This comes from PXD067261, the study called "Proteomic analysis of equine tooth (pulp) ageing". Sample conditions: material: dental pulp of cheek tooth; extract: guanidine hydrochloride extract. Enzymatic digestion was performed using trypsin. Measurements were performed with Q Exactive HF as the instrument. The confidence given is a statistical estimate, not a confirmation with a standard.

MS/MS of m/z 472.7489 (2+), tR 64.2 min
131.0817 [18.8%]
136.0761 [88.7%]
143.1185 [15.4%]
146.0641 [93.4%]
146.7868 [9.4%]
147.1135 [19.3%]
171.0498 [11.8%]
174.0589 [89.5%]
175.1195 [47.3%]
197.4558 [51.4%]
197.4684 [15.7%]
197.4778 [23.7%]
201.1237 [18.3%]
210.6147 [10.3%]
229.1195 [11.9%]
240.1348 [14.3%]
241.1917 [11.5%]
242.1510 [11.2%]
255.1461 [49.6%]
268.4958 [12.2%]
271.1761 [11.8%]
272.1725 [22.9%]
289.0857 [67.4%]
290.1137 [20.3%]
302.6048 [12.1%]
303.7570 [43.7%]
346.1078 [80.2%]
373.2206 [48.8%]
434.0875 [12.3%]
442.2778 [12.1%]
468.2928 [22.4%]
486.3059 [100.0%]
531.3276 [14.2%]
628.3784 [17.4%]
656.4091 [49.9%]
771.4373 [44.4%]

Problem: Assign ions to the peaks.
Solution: {"175.1195": "y1", "272.1725": "y2", "373.2206": "y3", "486.3059": "y4", "656.4091": "y6", "771.4373": "y7", "174.0589": "b1", "289.0857": "b2", "346.1078": "b3", "255.1461": "y2-NH3", "468.2928": "y4-H2O", "146.0641": "a1"}

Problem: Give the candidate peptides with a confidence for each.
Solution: [Acetyl]-MDGLLTPR
Conf.: 99%
Alternative assignments: none close

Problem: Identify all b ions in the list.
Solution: b1, b2 and b3.

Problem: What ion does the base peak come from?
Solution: You are looking at y4 at m/z 486.3059, which corresponds to the last 4 residues (LTPR), charge 1+.

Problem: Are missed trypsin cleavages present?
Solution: None.

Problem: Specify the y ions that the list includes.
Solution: y1, y2, y3, y4, y6 and y7.